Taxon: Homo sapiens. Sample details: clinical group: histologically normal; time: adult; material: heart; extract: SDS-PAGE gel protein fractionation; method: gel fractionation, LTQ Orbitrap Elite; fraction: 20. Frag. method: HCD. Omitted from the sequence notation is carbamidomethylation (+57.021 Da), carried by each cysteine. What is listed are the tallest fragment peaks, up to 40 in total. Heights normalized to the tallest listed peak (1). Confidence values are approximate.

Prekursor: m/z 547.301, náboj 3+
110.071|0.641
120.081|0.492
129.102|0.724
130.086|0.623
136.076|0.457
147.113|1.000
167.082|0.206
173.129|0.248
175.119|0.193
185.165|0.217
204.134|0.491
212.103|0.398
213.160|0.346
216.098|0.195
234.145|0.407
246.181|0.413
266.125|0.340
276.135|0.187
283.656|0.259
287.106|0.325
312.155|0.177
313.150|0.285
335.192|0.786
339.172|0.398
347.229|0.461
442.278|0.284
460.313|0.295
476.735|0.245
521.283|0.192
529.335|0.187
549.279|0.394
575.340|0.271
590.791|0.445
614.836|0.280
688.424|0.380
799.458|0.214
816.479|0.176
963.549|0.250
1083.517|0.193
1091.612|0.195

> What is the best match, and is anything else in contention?
1) PNTVHQFQLDITVK (prob. 99%)

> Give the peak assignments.
147.11 y1 | 246.18 y2 | 347.23 y3 | 460.31 y4 | 575.34 y5 | 688.42 y6 | 816.48 y7 | 963.55 y8 | 1091.61 y9 | 614.84 y10 2+ | 212.10 b2 | 313.15 b3 | 549.28 b5 | 339.17 b6 2+ | 476.74 b8 2+ | 590.79 b10 2+ | 129.10 y1-H2O | 130.09 y1-NH3 | 799.46 y7-NH3 | 521.28 a5 | 216.10 int(NT) | 266.13 int(HQ) | 276.14 int(QF) | 110.07 imm(H) | 120.08 imm(F)

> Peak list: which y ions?
y1, y2, y3, y4, y5, y6, y7, y8, y9 and y10.

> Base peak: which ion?
m/z 147.113 is identified as y1, representing the last residue (K), charge 1+.